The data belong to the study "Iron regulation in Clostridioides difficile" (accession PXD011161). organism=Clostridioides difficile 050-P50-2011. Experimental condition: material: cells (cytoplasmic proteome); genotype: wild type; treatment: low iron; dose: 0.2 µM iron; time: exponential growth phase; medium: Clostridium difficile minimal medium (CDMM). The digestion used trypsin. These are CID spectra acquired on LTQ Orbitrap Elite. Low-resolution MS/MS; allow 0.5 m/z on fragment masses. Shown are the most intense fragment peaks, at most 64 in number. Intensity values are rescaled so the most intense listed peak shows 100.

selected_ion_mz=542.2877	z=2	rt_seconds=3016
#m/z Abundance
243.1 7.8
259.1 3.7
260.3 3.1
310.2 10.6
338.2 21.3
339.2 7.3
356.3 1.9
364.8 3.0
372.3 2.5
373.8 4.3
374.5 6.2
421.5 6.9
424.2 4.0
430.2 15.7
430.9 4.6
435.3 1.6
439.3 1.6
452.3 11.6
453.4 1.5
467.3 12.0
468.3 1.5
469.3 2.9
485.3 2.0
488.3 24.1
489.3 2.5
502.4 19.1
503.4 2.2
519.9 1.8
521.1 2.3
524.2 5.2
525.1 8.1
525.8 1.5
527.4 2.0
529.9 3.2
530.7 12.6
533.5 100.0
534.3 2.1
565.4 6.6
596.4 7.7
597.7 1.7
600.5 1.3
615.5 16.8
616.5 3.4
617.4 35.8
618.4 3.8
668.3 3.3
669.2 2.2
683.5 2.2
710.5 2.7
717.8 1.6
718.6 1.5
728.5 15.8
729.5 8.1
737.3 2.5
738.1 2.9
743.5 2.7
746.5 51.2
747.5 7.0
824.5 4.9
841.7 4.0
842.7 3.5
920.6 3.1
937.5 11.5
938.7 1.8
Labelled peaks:
260.3 → y2
374.5 → y3
488.3 → y4
617.4 → y5
746.5 → y6
373.8 → y6++
430.2 → y7++
338.2 → b3
467.3 → b4
596.4 → b5
710.5 → b6
824.5 → b7
937.5 → b8
356.3 → y3-H2O
728.5 → y6-H2O
920.6 → b8-NH3
310.2 → a3
533.5 → precursor-H2O++
468.3 → b4 iso1
489.3 → y4 iso1
618.4 → y5 iso1
747.5 → y6 iso1
938.7 → b8 iso1
Suggested sequence: [Gln->pyro-Glu]-QLIEENNLK
Certainty: near certain
Modifications: cyclisation to pyroglutamate on the N-terminus; Monoisotopic mass: 1082.5608 Da; Precursor mass error: +0.1 ppm; Bond coverage: 7 of 8; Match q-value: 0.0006; Precursor neutral mass: 1082.561 Da